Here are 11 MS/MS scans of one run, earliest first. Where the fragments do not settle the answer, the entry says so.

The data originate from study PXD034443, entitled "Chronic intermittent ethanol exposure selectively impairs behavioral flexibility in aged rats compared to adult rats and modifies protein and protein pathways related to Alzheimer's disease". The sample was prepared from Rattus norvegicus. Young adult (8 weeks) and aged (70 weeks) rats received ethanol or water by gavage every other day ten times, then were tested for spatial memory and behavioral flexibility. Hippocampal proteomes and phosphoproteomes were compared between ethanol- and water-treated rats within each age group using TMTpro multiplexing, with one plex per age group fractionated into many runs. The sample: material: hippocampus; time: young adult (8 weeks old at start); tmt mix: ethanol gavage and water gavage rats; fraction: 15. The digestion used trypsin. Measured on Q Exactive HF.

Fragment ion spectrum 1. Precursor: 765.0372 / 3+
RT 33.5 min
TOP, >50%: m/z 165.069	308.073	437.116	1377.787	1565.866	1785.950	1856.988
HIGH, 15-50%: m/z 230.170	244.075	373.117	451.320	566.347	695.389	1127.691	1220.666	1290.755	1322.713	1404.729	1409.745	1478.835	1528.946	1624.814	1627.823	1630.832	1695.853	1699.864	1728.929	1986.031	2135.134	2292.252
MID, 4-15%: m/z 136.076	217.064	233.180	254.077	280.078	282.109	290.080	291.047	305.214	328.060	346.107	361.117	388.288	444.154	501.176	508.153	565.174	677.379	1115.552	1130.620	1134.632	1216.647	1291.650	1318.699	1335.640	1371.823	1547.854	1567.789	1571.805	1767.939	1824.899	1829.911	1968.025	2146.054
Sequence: M(+15.99)C(+57.02)EAGYSTSYK(+304.21)EDK(+304.21)
P(correct): 99%
Molecular formula: C85[13C]14H155N19[15N]4O34S2 | Matched intensity: 63% | Protein match: Cathepsin B (Ctsb, P00787) | Observed mass: 2292.090 Da
Annotated peaks: 136.076 is imm(Y), 244.075 is b2-CH4SO, 280.078 is a2, 290.080 is C(+57.02)E internal, 305.214 is tag ion, 308.073 is b2, 361.117 is C(+57.02)EA internal, 373.117 is b3-CH4SO, 437.116 is b3, 444.154 is b4-CH4SO, 451.320 is y1, 501.176 is b5-CH4SO, 508.153 is b4, 565.174 is b5, 566.347 is y2, 677.379 is y3-H2O, 695.389 is y3, 1127.691 is y4, 1290.755 is y5, 1377.787 is y6, 1478.835 is y7, 1547.854 is y8-H2O, 1565.866 is y8, 1728.929 is y9, 1767.939 is y10-H2O, 1785.950 is y10, 1856.988 is y11, 1968.025 is y12-H2O, 1986.031 is y12, 2146.054 is y13

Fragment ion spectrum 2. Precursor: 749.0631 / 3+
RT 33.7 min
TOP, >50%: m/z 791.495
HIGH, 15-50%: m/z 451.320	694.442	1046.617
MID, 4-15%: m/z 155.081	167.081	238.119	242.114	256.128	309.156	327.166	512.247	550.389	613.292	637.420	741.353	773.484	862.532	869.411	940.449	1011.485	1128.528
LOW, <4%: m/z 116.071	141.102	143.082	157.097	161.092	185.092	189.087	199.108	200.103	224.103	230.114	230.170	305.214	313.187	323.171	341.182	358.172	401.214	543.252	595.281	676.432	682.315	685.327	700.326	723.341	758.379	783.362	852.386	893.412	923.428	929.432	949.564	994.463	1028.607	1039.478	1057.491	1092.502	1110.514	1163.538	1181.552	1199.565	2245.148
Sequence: STPTQGQTQQAAPSAPGSVK(+304.21)
P(correct): 99%
Molecular formula: C88[13C]7H158N26[15N]2O34 | Matched intensity: 82% | Protein match: Sidekick cell adhesion molecule 2 (Sdk2, A0A0G2K999) | Observed mass: 2244.167 Da
Annotated peaks: 143.082 is AA internal, 155.081 is PG internal, 157.097 is PS-CO internal, 161.092 is a2, 167.081 is PS-H2O internal, 185.092 is PS internal, 189.087 is b2, 199.108 is TP internal, 200.103 is QA internal, 224.103 is PGS-H2O internal, 230.114 is TQ internal, 238.119 is APS-H2O internal, 242.114 is PGS internal, 256.128 is APS internal, 305.214 is tag ion, 309.156 is PTQ-H2O internal, 327.166 is PTQ internal, 341.182 is PGSV internal, 358.172 is QTQ internal, 451.320 is y1, 512.247 is PTQGQ internal, 550.389 is y2, 613.292 is PTQGQT internal, 637.420 is y3, 676.432 is y4-H2O, 682.315 is b7-H2O, 694.442 is y4, 700.326 is b7, 773.484 is y5-H2O, 783.362 is b8-H2O, 791.495 is y5, 862.532 is y6, 929.432 is b9, 949.564 is y7, 1028.607 is y8-H2O, 1039.478 is b10-H2O, 1046.617 is y8, 1057.491 is b10, 1110.514 is b11-H2O, 1128.528 is b11, 1181.552 is b12-H2O, 1199.565 is b12

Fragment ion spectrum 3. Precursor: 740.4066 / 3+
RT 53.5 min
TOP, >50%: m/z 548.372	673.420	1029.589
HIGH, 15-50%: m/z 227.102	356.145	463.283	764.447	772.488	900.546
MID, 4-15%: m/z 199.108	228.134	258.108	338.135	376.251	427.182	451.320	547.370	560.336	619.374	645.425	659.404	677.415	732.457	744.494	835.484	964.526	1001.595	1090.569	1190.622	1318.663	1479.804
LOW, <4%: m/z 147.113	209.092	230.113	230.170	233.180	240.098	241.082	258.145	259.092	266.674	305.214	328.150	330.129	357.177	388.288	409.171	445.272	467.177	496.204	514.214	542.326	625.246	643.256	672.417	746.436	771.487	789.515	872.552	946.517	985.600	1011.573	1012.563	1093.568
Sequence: (+304.21)-ASPIVQEPEEASEPK(+304.21)
P(correct): 99%
Molecular formula: C85[13C]14H161N19[15N]4O33 | Matched intensity: 86% | Observed mass: 2218.198 Da
Annotated peaks: 199.108 is EP-CO internal, 209.092 is EP-H2O internal, 227.102 is EP internal, 228.134 is VQ internal, 230.113 is QE-CO internal, 240.098 is QE-H2O internal, 241.082 is EE-H2O internal, 258.108 is QE internal, 259.092 is EE internal, 305.214 is tag ion, 330.129 is EEA internal, 338.135 is EPE-H2O internal, 356.145 is EPE internal, 357.177 is VQE internal, 376.251 is b1, 427.182 is PEEA internal, 445.272 is b2-H2O, 451.320 is y1, 463.283 is b2, 514.214 is PEEAS internal, 542.326 is b3-H2O, 548.372 is y2, 560.336 is b3, 643.256 is PEEASE internal, 645.425 is a4, 659.404 is y3-H2O, 673.420 is b4, 677.415 is y3, 744.494 is a5, 746.436 is y4-H2O, 764.447 is y4, 772.488 is b5, 835.484 is y5, 872.552 is a6, 900.546 is b6, 946.517 is y6-H2O, 964.526 is y6, 1001.595 is a7, 1011.573 is b7-H2O, 1012.563 is b7-NH3, 1029.589 is b7, 1093.568 is y7, 1190.622 is y8

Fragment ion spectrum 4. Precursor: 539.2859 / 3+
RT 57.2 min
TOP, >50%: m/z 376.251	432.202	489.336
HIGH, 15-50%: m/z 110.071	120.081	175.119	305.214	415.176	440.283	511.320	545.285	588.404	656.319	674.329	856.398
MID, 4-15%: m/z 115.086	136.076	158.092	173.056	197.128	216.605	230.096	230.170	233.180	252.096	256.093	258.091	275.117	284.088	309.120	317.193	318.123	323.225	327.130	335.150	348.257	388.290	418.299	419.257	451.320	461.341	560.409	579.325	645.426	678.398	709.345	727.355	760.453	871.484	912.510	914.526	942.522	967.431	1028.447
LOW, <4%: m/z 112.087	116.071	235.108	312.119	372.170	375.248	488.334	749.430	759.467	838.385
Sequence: (+304.21)-ALVGDE(-18.01)AELPC(+57.02)R
P(correct): 75%
Also possible: (+304.21)-ALVGDEAE(-18.01)LPC(+57.02)R - 5%
Observed mass: 1614.836 Da
Annotated peaks, taking the likeliest candidate: 112.087 is imm(R-NH3), 158.092 is y1-NH3, 173.056 is GD internal, 175.119 is y1, 216.605 is y3²⁺, 230.096 is PC(+57.02)-CO internal, 258.091 is PC(+57.02) internal, 284.088 is GDE(-18.01) internal, 305.214 is tag ion, 312.119 is E(-18.01)AE internal, 318.123 is y2-NH3, 335.150 is y2, 348.257 is a1, 376.251 is b1, 415.176 is y3-NH3, 432.202 is y3, 461.341 is a2, 489.336 is b2, 545.285 is y4, 560.409 is a3, 588.404 is b3, 645.426 is b4, 656.319 is y5-H2O, 674.329 is y5, 727.355 is y6-H2O, 760.453 is b5, 838.385 is y7-H2O, 856.398 is y7, 871.484 is b6, 914.526 is a7, 942.522 is b7, 1028.447 is y9

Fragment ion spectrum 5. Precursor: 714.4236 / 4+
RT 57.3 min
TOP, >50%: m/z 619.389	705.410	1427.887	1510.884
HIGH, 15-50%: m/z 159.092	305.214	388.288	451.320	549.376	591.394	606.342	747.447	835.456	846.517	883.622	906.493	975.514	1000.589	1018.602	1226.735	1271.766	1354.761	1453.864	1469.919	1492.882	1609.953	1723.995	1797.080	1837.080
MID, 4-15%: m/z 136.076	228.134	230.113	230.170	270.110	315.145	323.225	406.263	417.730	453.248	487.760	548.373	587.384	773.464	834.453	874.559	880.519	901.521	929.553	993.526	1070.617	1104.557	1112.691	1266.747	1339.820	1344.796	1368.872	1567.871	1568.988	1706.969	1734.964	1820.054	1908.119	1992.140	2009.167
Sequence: K(+304.21)WQVTAINVGNINNDK(+304.21)K(+304.21)
P(correct): 85%
Also possible: (+304.21)-KWQVTAINVGNINNDK(+304.21)K(+304.21) - 15%
Molecular formula: C109[13C]21H215N29[15N]6O35 | Matched intensity: 50% | Protein match: Glutamate receptor 2 (Gria2, P19491) | Observed mass: 2853.665 Da
Annotated peaks, taking the likeliest candidate: 159.092 is imm(W), 228.134 is QV internal, 305.214 is tag ion, 315.145 is WQ internal, 451.320 is y1, 591.394 is a2, 619.389 is b2, 747.447 is b3, 846.517 is b4, 883.622 is y2, 929.553 is b5-H2O, 1000.589 is b6-H2O, 1018.602 is b6, 1112.691 is y4, 1226.735 is y5, 1339.820 is y6, 1344.796 is b9, 1453.864 is y7, 1492.882 is y8-H2O, 1510.884 is y8, 1609.953 is y9, 1706.969 is y10-NH3, 1723.995 is y10, 1820.054 is y11-NH3, 1837.080 is y11, 1908.119 is y12, 1992.140 is y13-NH3, 2009.167 is y13

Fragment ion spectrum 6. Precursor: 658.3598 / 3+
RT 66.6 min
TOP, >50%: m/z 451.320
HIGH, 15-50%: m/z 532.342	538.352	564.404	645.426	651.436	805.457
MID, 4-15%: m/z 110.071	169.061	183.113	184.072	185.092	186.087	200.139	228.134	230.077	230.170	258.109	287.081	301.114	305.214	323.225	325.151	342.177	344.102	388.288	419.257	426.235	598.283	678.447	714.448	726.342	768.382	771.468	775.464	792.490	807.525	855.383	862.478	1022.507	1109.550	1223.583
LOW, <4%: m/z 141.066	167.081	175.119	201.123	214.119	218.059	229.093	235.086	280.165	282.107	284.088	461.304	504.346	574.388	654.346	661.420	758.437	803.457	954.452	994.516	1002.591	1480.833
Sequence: ANDPSLQEVNLNNIK(+304.21)
P(correct): 99%
Molecular formula: C78[13C]7H142N22[15N]2O29 | Matched intensity: 38% | Protein match: Tropomodulin-2 (Tmod2, P70566) | Observed mass: 1972.058 Da
Annotated peaks: 169.061 is b2-NH3, 186.087 is b2, 284.088 is b3-NH3, 301.114 is b3, 305.214 is tag ion, 342.177 is NLN internal, 426.235 is PSLQ internal, 451.320 is y1, 564.404 is y2, 598.283 is b6, 654.346 is PSLQEV internal, 661.420 is y3-NH3, 678.447 is y3, 726.342 is b7, 775.464 is y4-NH3, 792.490 is y4, 855.383 is b8, 954.452 is b9, 1002.591 is y6-NH3

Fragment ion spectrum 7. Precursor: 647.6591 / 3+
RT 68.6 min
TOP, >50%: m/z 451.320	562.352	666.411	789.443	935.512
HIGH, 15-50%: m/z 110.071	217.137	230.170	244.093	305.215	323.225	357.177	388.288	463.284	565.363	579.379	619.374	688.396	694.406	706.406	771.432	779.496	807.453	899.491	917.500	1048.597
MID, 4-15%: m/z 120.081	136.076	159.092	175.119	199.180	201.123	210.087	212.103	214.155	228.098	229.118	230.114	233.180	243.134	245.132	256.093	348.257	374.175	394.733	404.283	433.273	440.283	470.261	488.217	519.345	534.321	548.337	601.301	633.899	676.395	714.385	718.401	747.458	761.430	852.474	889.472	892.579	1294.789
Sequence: IDQLMIEMDGTENK(+304.21)
P(correct): 99%
Molecular formula: C75[13C]7H138N18[15N]2O29S2 | Matched intensity: 27% | Observed mass: 1939.955 Da
Annotated peaks: 201.123 is a2, 229.118 is b2, 305.215 is tag ion, 357.177 is b3, 374.175 is MIE internal, 451.320 is y1, 470.261 is b4, 488.217 is DQLM internal, 548.337 is y2-NH3, 565.363 is y2, 601.301 is b5, 676.395 is y3-H2O, 694.406 is y3, 714.385 is b6, 852.474 is y5

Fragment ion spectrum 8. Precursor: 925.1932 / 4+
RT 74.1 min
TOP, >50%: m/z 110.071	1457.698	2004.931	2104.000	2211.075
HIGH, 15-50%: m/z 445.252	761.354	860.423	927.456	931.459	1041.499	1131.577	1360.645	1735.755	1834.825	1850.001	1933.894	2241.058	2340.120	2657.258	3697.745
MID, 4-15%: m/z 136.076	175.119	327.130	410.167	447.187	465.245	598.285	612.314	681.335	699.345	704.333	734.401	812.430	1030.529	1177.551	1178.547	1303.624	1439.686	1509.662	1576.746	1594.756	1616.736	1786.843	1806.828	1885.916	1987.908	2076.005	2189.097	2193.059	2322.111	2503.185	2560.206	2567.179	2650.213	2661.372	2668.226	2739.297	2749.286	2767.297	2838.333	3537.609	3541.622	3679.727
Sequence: (+304.21)-C(+57.02)FSIDNPGYEPEVVAVHPGGDTVAVGGSDGNVR, carrying a sodium ion in place of a proton (+21.982 Da) at an undetermined site
P(correct): 90%
Protein match: WD repeat-containing protein 1 (Wdr1, Q5RKI0) | Observed mass: 3696.744 Da
Annotated peaks: 110.071 is imm(H), 136.076 is imm(Y), 175.119 is y1, 327.130 is DNP internal, 445.252 is y4, 447.187 is PGYE internal, 465.245 is b1, 612.314 is b2, 681.335 is b3-H2O, 699.345 is b3, 704.333 is y7, 761.354 is y8, 812.430 is b4, 860.423 is y9, 927.456 is b5, 931.459 is y10, 1030.529 is y11, 1041.499 is b6, 1131.577 is y12, 1178.547 is b8-NH3, 1303.624 is y14, 1360.645 is y15, 1439.686 is y16-H2O, 1457.698 is y16, 1576.746 is y17-H2O, 1594.756 is y17, 1735.755 is b12, 1806.828 is a13, 1834.825 is b13, 1933.894 is b14, 1987.908 is b15-NH3, 2004.931 is b15, 2076.005 is a16, 2104.000 is b16, 2193.059 is y23-H2O, 2211.075 is y23, 2241.058 is b17, 2322.111 is y24-H2O, 2340.120 is y24, 2503.185 is y25, 2560.206 is y26, 2567.179 is b21, 2650.213 is b22-H2O, 2657.258 is y27, 2668.226 is b22, 2739.297 is a23, 2749.286 is b23-H2O, 2767.297 is b23, 2838.333 is b24, 3697.745 is precursor

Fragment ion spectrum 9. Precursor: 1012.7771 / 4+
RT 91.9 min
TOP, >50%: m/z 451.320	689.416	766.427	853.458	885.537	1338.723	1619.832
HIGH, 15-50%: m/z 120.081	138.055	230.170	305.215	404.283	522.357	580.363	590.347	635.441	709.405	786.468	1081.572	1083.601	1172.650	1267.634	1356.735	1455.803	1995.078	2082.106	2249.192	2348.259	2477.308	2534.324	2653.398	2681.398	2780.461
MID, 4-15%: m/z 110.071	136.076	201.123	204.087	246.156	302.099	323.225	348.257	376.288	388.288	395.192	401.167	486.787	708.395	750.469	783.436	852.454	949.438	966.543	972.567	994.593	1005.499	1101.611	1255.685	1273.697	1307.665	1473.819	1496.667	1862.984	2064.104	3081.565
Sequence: (+304.21)-VADVPVSEATTVLGDVHSPAVEGFVGEN(+0.98)ISGEEK(+304.21)
P(correct): 99%
Molecular formula: C165[13C]14H285N39[15N]4O62 | Matched intensity: 61% | Protein match: Microtubule-associated protein 2 (Map2, P15146) | Observed mass: 4047.079 Da
Annotated peaks: 110.071 is imm(H), 120.081 is imm(F), 201.123 is TV internal, 302.099 is GEN(+0.98) internal, 305.215 is tag ion, 376.288 is a1, 401.167 is VGEN(+0.98) internal, 404.283 is b1, 451.320 is y1, 580.363 is y2, 590.347 is b3, 689.416 is b4, 709.405 is y3, 766.427 is y4, 786.468 is b5, 853.458 is y5, 885.537 is b6, 966.543 is y6, 972.567 is b7, 1081.572 is y7, 1083.601 is b8-H2O, 1101.611 is b8, 1172.650 is b9, 1255.685 is b10-H2O, 1267.634 is y9, 1273.697 is b10, 1356.735 is b11-H2O, 1455.803 is b12-H2O, 1473.819 is b12, 1995.078 is b17, 2064.104 is b18-H2O, 2082.106 is b18

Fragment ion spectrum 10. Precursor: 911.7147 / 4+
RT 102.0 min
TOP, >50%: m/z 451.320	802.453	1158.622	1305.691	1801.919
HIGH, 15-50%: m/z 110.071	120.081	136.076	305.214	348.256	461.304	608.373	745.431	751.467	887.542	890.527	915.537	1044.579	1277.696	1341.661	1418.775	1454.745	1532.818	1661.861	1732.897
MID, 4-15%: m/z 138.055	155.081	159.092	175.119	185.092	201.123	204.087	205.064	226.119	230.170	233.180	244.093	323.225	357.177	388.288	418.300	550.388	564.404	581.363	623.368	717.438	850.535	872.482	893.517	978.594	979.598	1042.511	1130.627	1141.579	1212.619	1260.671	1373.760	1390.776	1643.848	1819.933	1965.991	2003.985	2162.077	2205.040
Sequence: unidentified
Observed mass: 3642.830 Da

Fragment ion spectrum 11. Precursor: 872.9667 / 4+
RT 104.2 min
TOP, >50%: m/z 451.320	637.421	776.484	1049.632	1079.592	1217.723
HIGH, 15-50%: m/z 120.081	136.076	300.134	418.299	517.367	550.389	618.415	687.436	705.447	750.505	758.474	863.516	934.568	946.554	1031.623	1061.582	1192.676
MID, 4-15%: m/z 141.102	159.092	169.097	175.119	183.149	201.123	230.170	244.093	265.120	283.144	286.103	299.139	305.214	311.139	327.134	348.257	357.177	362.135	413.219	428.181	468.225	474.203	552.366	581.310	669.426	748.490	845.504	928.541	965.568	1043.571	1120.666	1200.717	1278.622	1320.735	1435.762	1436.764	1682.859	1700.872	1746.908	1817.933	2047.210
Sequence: (+304.21)-IVTSASTDLQDYTYYFVPAPW(+15.99)LSVK(+304.21)
P(correct): 65%
Also possible: (+304.21)-IVTSASTDLQDYTYYFVPAP(+15.99)WLSVK(+304.21) - 10%
Observed mass: 3487.838 Da
Annotated peaks, taking the likeliest candidate: 120.081 is imm(F), 136.076 is imm(Y), 141.102 is PA-CO internal, 159.092 is imm(W), 169.097 is PA internal, 201.123 is VT internal, 244.093 is QD internal, 265.120 is YT internal, 283.144 is YF-CO internal, 299.139 is YY-CO internal, 300.134 is PW(+15.99) internal, 305.214 is tag ion, 311.139 is YF internal, 327.134 is YY internal, 357.177 is DLQ internal, 413.219 is PW(+15.99)L internal, 418.299 is b1, 428.181 is YTY internal, 451.320 is y1, 468.225 is PAPW(+15.99) internal, 474.203 is YYF internal, 517.367 is b2, 550.389 is y2, 581.310 is PAPW(+15.99)L internal, 618.415 is b3, 637.421 is y3, 687.436 is b4-H2O, 705.447 is b4, 748.490 is a5, 750.505 is y4, 758.474 is b5-H2O, 776.484 is b5, 845.504 is b6-H2O, 863.516 is b6, 934.568 is y5-H2O, 946.554 is b7-H2O, 1031.623 is y6-H2O, 1049.632 is y6, 1061.582 is b8-H2O, 1079.592 is b8, 1120.666 is y7, 1192.676 is b9, 1217.723 is y8, 1320.735 is b10, 1435.762 is b11, 1436.764 is b11+i, 1682.859 is b13-NH3